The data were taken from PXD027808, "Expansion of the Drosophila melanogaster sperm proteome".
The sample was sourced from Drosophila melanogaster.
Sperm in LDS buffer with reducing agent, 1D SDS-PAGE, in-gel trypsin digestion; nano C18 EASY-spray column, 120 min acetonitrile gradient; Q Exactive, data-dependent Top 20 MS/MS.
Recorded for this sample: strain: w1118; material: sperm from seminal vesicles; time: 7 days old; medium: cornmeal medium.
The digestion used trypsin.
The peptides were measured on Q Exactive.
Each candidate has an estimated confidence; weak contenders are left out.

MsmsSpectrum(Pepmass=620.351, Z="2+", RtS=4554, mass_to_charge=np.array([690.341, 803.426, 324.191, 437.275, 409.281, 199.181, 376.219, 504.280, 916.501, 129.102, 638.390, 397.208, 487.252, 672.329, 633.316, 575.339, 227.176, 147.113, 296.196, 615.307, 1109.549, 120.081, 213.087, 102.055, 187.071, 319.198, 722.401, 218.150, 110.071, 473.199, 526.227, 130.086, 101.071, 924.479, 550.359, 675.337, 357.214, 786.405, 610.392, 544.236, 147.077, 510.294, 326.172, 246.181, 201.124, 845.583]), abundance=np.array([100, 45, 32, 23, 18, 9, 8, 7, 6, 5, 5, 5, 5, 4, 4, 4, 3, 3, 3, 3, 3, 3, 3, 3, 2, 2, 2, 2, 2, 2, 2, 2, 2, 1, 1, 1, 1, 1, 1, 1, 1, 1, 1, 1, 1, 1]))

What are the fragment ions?
147.113 → y(1)+ +K
218.150 → y(2)+ +A
319.198 → y(3)+ +T
376.219 → y(4)+ +G
504.280 → y(5)+ +Q
633.316 → y(6)+ +E
690.341 → y(7)+ +G
803.426 → y(8)+ +I
916.501 → y(9)+ +L
324.191 → b(3)+ +(pyro)-QVL
437.275 → b(4)+ +L
550.359 → b(5)+ +I
129.102 → y(1)-H2O+
130.086 → y(1)-NH3+
201.124 → y(2)-NH3+
487.252 → y(5)-NH3+
615.307 → y(6)-H2O+
672.329 → y(7)-H2O+
786.405 → y(8)-NH3+
296.196 → a(3)+
409.281 → a(4)+
187.071 → int. GE
199.181 → int. LL-CO
227.176 → int. LL
101.071 → imm. Q
102.055 → imm. E

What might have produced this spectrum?
(pyro)-QVLLIGEQGTAK
Confidence: 99%

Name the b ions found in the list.
b3, b4 and b5.

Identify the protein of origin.
Male fertility factor kl3 (kl-3, A8Y5B7), residues 2551 to 2562.